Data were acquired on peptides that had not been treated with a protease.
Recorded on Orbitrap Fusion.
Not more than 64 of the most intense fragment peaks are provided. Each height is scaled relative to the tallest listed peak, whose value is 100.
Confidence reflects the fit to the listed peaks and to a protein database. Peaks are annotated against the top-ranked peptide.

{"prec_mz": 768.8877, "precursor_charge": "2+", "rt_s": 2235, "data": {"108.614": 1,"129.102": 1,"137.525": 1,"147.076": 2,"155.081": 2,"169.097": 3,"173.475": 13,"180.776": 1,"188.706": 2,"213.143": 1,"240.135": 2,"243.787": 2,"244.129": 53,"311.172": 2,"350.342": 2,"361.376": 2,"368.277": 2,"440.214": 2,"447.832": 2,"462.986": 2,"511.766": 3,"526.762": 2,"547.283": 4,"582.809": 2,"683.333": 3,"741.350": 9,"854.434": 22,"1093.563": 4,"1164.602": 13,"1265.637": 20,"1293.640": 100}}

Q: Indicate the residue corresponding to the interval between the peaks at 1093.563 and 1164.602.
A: The separation is 71.039, consistent with alanine (A) at residue mass 71.037.

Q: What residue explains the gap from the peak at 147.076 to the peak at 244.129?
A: The gap amounts to 97.053; the matching residue is proline (P) at residue mass 97.053.

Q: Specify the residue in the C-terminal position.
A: That is alanine (A).

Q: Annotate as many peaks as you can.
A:
- b13, 1293.64
- y3, 244.13
- b8, 854.43
- a13, 1265.64
- b12, 1164.60
- b7, 741.35
- b11, 1093.56
- b11^2, 547.28
- internal PA, 169.10
- y8, 683.33
- b10^2, 511.77
- b2, 155.08
- b12^2, 582.81
- internal PAAAE, 440.21
- internal PAAA, 311.17
- internal PAA, 240.14
- y2, 147.08

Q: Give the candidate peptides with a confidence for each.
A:
1) GPARETELPAAAEPGA (confidence 99%)

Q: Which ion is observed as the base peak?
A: That peak, m/z 1293.640, is b13: the first 13 residues (GPARETELPAAAE), charge 1+.